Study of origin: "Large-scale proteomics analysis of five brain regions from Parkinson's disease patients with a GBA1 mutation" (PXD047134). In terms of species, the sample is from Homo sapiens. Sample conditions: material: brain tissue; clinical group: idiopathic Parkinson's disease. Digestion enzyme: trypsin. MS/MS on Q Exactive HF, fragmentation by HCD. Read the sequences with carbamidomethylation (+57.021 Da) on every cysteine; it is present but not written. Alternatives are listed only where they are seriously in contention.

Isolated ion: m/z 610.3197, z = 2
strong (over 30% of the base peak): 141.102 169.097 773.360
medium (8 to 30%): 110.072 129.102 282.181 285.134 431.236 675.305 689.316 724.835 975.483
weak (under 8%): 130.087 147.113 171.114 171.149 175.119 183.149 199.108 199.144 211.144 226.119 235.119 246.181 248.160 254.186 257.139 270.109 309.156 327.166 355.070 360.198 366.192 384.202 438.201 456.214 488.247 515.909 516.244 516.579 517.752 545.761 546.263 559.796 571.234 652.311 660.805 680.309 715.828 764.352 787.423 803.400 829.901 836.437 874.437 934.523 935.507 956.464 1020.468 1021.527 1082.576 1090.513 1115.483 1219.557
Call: TPPHPSIEDVK - strong, 90%
Modified residues: none
Precursor error: +0.3 ppm
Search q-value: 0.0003
Protein: DmX-like protein 2 (DMXL2, Q8TDJ6)
Residues: 2242-2252
Measured neutral mass: 1218.625 Da
Residues the ladder does not order: P3-H4, P5-S6, I7-D9
Annotation:
y1 +K	147.113
y2 +V	246.181
y7	787.423
y9 +PH	1021.527
y10^2+ +P	559.796
b2 +TP	199.108
b6^2+	309.156
y1-H2O	129.102
y1-NH3	130.087
a2	171.114
imm. H	110.072